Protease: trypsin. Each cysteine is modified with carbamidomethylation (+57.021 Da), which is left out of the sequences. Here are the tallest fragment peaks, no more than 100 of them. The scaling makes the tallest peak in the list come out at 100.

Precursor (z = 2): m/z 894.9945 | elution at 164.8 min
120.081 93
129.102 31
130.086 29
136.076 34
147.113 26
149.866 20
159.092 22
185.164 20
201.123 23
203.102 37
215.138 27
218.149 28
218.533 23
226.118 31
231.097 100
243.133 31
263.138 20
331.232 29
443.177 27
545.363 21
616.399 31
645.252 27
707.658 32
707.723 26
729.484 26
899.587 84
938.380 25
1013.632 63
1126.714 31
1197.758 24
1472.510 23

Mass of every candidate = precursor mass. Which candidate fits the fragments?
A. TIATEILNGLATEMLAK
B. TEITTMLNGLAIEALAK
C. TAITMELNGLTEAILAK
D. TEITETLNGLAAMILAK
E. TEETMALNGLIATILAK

E, which is TEETMALNGLIATILAK.

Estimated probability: 99%
Peaks accounted for:
y1-18 129.102
y1-17 130.086
y1 147.113
y2-17 201.123
a2 203.102
internal TI 215.138
y2 218.149
b2 231.097
y3 331.232
b4-18 443.177
y5 545.363
y6 616.399
b6-18 645.252
y7 729.484
y9 899.587
y10 1013.632
y11 1126.714
y12 1197.758